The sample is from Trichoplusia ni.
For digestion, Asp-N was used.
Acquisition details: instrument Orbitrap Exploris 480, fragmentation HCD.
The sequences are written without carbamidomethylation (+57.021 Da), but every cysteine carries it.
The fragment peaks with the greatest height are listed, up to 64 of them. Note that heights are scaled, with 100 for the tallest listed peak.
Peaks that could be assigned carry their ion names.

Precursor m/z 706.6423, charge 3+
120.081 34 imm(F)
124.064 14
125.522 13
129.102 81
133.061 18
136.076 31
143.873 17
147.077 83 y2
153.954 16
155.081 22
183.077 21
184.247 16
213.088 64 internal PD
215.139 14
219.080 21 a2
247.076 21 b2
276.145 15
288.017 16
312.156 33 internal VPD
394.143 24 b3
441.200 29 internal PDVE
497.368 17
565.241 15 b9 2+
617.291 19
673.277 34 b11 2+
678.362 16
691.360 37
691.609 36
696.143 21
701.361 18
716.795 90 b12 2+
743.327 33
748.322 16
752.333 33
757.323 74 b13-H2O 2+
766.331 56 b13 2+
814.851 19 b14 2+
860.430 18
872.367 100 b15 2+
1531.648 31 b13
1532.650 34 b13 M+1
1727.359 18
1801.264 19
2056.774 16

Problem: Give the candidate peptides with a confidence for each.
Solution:
#1 DMFSPEREHSESVPDVEAG	0.99

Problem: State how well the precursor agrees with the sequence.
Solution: The expected m/z is 706.6409, making the error +2.0 ppm.

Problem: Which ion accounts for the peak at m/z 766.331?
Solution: Ion b13 2+ is the peak at m/z 766.331: the first 13 residues (DMFSPEREHSESV), charge 2+.

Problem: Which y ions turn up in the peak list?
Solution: y2.